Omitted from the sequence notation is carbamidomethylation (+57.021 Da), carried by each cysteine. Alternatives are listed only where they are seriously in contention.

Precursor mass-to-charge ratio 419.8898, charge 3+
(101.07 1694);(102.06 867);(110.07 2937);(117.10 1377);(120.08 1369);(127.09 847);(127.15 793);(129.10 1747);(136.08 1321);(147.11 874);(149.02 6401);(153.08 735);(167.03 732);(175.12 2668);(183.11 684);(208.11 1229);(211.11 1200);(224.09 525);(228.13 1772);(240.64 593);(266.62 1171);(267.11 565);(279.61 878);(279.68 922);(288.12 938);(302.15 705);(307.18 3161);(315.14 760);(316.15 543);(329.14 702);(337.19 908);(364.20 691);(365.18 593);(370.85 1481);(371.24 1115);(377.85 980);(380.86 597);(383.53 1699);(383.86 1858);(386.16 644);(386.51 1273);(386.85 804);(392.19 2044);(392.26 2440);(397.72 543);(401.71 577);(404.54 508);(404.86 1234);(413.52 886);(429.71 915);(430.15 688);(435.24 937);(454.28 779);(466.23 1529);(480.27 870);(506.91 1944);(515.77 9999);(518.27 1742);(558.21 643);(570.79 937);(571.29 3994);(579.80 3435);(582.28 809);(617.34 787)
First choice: VQVEEDRVQR (prob. 0.99)
Modifications: none; Molecular formula: C51H88N18O19; Theoretical neutral mass: 1256.6473 Da; From protein: GDNF-inducible zinc finger protein 1 (GZF1, Q9H116); Location: 99-108; Organism: Homo sapiens
Explained peaks:
  101.07 Q immonium
  102.06 E immonium
  175.12 y1
  211.11 b2-NH3
  228.13 b2
  279.68 y4++
  337.19 y5++
  401.71 y6++
  466.23 y7++
  515.77 y8++
  570.79 y9-H2O++
  571.29 y9-NH3++
  579.80 y9++

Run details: Sample: Homo sapiens. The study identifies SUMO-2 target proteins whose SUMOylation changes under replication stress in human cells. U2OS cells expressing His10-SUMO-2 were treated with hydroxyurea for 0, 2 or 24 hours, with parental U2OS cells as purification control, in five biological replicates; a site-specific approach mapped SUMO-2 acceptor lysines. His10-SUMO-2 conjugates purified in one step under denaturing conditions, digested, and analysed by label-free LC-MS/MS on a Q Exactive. The sample: strain: U2OS; extract: His10-SUMO-2 conjugate purification (denaturing). The protease used was trypsin. Precursor fragmentation: HCD.